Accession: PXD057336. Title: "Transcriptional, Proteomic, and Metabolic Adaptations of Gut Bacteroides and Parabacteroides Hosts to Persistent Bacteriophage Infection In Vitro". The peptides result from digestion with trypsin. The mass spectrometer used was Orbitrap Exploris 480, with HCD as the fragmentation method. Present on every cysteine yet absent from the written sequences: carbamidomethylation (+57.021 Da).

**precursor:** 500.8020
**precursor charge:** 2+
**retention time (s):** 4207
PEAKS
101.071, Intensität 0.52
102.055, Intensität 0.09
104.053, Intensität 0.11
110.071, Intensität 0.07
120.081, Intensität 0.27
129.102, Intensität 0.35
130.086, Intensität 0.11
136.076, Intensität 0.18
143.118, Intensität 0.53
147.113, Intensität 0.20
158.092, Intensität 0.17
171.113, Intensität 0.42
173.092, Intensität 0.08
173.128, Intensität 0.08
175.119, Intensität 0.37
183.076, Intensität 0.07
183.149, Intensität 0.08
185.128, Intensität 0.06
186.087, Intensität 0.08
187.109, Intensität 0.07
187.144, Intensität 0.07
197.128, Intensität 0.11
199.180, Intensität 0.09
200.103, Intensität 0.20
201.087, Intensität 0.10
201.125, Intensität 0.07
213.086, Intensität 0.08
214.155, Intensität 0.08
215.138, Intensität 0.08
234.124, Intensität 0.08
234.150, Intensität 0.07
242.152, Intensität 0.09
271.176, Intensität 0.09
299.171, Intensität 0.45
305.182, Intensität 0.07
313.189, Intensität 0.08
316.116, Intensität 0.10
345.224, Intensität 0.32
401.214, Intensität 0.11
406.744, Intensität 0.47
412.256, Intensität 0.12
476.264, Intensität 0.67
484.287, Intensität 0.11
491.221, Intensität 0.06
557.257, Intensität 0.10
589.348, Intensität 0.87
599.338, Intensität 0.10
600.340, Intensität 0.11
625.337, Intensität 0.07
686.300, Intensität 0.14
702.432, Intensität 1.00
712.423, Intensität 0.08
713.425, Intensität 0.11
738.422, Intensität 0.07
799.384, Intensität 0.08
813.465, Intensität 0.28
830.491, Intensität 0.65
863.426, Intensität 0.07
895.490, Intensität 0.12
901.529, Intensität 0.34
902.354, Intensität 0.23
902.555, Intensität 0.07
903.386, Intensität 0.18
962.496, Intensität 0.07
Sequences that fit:
1) VAQLIMGLR (confidence 99%)
Precursor mass error: -0.5 ppm
Explained intensity: 59%
Cleavages seen: 7 of 8
Assigned peaks: {"101.071": "immonium Q", "104.053": "immonium M", "143.118": "a2", "158.092": "y1-NH3", "171.113": "b2", "175.119": "y1", "200.103": "AQ internal", "214.155": "QL-CO internal", "242.152": "QL internal", "271.176": "a3", "299.171": "b3", "313.189": "AQL internal", "345.224": "y3", "412.256": "b4", "476.264": "y4", "589.348": "y5", "702.432": "y6", "813.465": "y7-NH3", "830.491": "y7", "901.529": "y8"}